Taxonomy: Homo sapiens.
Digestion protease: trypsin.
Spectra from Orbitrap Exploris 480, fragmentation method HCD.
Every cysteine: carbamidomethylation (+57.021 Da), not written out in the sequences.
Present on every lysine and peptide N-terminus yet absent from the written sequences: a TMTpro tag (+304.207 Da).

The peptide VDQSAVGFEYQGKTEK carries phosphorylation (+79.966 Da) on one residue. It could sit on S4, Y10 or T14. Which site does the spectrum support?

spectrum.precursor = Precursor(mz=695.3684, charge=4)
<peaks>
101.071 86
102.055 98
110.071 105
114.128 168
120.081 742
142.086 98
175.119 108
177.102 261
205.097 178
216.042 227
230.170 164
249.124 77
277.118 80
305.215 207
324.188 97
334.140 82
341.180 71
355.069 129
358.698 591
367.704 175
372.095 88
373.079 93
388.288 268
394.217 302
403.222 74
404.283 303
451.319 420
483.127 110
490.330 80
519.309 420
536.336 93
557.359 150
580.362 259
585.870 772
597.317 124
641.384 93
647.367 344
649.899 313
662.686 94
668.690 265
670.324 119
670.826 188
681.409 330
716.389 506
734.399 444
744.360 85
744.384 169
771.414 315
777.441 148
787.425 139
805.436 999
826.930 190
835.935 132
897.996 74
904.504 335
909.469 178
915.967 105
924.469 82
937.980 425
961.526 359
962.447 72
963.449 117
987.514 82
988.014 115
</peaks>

The residue carrying it is Y10: VDQSAVGFEY(+79.97)QGKTEK. A modification at Y10 accounts for y5++ at 585.870, y6++ at 649.899 and y3 at 681.409, whereas one at T14 does not. Take b4 at 734.399, b5 at 805.436 and y10++ at 937.980: this evidence fits Y10 and not S4.

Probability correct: 0.99
Annotation:
immonium Q 101.071
immonium E 102.055
immonium F 120.081
internal-GF-CO 177.102
internal-GF 205.097
immonium Y(ph) 216.042
internal-FE-CO 249.124
internal-FE 277.118
cleaved tag 305.215
internal-GFE 334.140
internal-EY(+79.97)-H2O 355.069
internal-Y(+79.97)Q 372.095
internal-EY(+79.97) 373.079
b1 404.283
y1 451.319
internal-GK 490.330
b2 519.309
y4++ 557.359
y2 580.362
y5++ 585.870
y6-NH3++ 641.384
b3 647.367
y6++ 649.899
y3 681.409
b4-H2O 716.389
b4 734.399
y7++ 771.414
a5 777.441
b5-H2O 787.425
b5 805.436
y8-H2O++ 826.930
y8++ 835.935
b6 904.504
y9++ 909.469
y10++ 937.980
b7 961.526
y11++ 987.514
y11++ 13C 988.014